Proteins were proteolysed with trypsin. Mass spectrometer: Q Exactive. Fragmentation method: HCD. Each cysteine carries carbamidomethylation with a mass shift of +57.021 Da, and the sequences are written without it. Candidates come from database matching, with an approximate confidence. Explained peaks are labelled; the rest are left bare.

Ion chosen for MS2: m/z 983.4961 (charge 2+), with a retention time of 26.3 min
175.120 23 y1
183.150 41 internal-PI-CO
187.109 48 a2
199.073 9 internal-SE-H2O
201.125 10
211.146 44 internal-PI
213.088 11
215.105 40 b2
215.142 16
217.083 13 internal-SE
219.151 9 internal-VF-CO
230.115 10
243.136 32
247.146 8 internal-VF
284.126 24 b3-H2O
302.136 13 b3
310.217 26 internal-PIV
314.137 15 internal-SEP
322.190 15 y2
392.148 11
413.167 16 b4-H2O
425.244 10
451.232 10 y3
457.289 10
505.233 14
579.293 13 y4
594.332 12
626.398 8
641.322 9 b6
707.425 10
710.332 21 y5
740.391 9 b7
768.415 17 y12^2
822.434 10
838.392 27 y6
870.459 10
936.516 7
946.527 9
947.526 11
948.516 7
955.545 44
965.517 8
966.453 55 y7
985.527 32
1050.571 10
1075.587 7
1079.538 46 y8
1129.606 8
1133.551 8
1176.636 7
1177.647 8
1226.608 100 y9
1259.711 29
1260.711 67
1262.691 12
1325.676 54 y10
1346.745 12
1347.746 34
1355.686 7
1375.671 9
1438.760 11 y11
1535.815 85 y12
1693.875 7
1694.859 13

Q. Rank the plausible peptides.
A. DVSEPIVFLQQMQEFR 0.99

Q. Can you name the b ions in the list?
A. b2, b3, b6 and b7.

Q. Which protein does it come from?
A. E3 ubiquitin-protein ligase TRIM13 (TRIM13, O60858), residues 241 to 256.